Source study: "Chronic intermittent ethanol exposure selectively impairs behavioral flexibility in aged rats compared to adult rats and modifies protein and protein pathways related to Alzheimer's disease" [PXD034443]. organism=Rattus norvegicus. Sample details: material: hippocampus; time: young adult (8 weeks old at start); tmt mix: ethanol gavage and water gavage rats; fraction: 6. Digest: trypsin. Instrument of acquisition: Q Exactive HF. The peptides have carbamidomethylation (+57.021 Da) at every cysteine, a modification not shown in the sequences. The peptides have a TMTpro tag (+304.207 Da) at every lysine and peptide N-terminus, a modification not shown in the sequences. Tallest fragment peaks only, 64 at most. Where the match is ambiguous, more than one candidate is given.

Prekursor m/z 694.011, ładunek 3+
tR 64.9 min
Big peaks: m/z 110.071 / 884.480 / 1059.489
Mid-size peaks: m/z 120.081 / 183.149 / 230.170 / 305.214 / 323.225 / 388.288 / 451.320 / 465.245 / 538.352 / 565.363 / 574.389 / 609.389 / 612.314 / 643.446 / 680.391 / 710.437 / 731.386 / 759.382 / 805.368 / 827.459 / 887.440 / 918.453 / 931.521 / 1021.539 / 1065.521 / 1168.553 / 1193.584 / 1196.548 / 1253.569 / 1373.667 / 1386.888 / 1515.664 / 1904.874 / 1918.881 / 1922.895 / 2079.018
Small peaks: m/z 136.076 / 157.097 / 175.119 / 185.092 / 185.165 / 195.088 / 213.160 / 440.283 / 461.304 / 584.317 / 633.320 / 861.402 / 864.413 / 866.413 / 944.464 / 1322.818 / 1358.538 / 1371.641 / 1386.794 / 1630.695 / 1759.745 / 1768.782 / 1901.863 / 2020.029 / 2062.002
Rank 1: CFFQGDHGFDNK - 0.99
Modifications: only the fixed ones
Chemical formula: C81[13C]14H136N20[15N]4O26S
Explained intensity: 57%
Bond coverage: 11 of 11
Protein's organism: Rattus norvegicus
Interpreted peaks:
immonium H: 110.071
immonium F: 120.081
internal-HG: 195.088
intact tag: 305.214
y1: 451.320
b1: 465.245
y2: 565.363
a2: 584.317
b2: 612.314
y3: 680.391
a3: 731.386
b3: 759.382
y4: 827.459
y5: 884.480
b4: 887.440
b5: 944.464
y6: 1021.539
b6: 1059.489
a7: 1168.553
y8: 1193.584
b7: 1196.548
b8: 1253.569
b10: 1515.664